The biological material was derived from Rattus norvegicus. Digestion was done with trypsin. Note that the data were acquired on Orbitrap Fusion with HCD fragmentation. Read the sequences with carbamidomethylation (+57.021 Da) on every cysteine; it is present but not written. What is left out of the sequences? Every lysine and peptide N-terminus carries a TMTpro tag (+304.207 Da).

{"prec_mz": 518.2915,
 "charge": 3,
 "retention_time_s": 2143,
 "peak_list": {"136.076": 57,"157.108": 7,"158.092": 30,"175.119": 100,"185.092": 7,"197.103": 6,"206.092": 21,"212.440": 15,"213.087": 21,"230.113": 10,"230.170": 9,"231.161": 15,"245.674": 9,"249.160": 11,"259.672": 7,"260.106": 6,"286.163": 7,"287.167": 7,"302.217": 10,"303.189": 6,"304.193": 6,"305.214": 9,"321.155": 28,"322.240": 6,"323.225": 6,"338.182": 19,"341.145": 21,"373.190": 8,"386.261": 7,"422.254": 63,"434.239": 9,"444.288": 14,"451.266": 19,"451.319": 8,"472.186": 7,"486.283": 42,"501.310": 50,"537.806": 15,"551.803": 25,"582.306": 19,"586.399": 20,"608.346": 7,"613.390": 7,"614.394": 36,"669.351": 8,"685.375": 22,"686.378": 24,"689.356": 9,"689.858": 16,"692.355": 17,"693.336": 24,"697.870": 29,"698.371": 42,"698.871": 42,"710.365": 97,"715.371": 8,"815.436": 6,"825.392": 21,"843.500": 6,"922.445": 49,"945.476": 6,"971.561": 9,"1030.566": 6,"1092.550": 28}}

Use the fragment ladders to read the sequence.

The neutral mass is 1551.853 Da for the 3+ precursor at m/z 518.2915.

y ladder as read from the C-terminus, with water plus a proton (19.018) as the base:
y1 175.119: +156.101 = R
y2 338.182: +163.063 = Y
y3 451.266: +113.084 = L/I
y4 582.306: +131.040 = M
y5 710.365: +128.059 = Q
y6 825.392: +115.027 = D
y7 922.445: +97.053 = P
y9 1092.550: +170.105 = a gap that fits A + V, or G + L/I (order open)
What is left from the last y ion to MH+: 460.31 = R with the terminal +304.21

b ladder as read from the N-terminus, with a proton (1.007) as the base:
b? 843.500: +842.493 = unidentified residues
b? 971.561: +128.061 = Q

These singly charged ions give only part of the sequence: R[170.105 Da]PDQMLYR. I and L are not distinguished.

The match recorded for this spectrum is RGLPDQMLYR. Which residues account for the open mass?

170.105 = GL (calculated 170.106)
Whole peptide: calculated 1551.852 Da, measured 1551.853.

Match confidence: firm, 99%
Matched peaks:
ion	m/z
y1	175.119
y5	710.365
b5++	422.254
imm(Y)	136.076
b2-NH3	501.310
y7	922.445
b6++	486.283
b3-NH3	614.394
y1-NH3	158.092
y2-NH3	321.155
y9	1092.550
b7++	551.803
y5-NH3	693.336
int(PD)	213.087
y6	825.392
int(PDQ)	341.145
y2	338.182
y3	451.266
y4	582.306
b1++	231.161
y3-NH3	434.239
whole tag	305.214
b6	971.561
int(QML)	373.190
y1-H2O	157.108
int(PDQM)	472.186
int(PD-CO)	185.092
b2++	259.672
b8++	608.346
b5	843.500
int(QM)	260.106